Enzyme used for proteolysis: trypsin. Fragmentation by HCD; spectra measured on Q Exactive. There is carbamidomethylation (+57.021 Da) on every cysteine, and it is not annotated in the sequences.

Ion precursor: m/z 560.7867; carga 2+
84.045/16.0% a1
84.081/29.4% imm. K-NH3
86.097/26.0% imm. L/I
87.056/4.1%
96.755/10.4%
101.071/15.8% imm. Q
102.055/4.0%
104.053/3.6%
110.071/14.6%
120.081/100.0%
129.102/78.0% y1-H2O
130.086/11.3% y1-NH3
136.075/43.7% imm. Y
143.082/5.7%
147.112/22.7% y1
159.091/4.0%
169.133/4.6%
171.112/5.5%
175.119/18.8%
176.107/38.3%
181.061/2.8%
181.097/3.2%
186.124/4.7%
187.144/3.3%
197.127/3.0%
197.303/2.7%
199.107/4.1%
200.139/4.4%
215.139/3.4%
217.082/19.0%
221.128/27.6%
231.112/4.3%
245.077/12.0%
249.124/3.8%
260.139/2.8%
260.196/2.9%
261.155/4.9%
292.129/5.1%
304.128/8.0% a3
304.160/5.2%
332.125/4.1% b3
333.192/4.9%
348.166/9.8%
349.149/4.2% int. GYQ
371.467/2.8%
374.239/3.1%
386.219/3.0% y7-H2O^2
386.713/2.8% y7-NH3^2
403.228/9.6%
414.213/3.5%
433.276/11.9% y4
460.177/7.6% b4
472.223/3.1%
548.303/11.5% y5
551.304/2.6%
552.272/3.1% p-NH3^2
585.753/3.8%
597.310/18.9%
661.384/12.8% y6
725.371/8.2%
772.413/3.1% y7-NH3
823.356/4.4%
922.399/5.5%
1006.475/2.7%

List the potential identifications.
1. (pyro)-QGYQLDTGKK	0.99

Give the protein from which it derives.
EGF-like domain-containing protein (TRIADDRAFT_33760, B3SD52, Trichoplax adhaerens), residues 271 to 280.

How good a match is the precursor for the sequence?
The expected m/z is 560.7853, making the error +2.5 ppm.

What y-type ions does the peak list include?
y1, y4, y5 and y6.

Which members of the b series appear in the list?
b3 and b4.